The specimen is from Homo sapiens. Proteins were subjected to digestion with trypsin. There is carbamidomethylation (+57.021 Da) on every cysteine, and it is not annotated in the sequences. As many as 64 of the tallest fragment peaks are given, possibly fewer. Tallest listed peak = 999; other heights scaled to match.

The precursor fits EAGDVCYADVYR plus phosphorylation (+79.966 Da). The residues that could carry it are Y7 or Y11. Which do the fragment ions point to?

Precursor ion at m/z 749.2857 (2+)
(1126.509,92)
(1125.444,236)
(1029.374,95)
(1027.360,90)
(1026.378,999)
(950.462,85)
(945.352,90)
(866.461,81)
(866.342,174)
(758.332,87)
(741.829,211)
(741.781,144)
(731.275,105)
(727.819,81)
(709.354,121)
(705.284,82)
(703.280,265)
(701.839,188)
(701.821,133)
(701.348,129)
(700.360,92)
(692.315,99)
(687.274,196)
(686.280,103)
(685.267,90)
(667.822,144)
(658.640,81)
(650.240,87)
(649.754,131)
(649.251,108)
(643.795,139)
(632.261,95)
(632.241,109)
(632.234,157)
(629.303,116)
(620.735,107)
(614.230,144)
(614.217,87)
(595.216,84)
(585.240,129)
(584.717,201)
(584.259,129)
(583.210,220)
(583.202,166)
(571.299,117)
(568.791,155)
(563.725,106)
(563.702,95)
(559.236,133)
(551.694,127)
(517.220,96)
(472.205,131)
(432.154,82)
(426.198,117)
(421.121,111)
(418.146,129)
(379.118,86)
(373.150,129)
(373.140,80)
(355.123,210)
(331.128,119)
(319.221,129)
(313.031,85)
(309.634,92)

y_2 at 418.146, y_4 at 632.241 and y_5 at 703.280: consistent with Y11, not with Y7. The peptide is EAGDVCYADVY[+79.9663]R; the site is Y11.

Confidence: 99%
Matched peaks: b_4-H2O at 355.123, b_4 at 373.140, y_2 at 418.146, int(GDVC) at 432.154, b_5 at 472.205, y_3 at 517.220, b_6-H2O at 614.230, y_9^2 at 620.735, b_6 at 632.234, y_4 at 632.241, y_10^2 at 649.251, y_10^2 isotope at 649.754, y_5-H2O at 685.267, y_5 at 703.280, b_8 at 866.342, y_7 at 1026.378, y_8 at 1125.444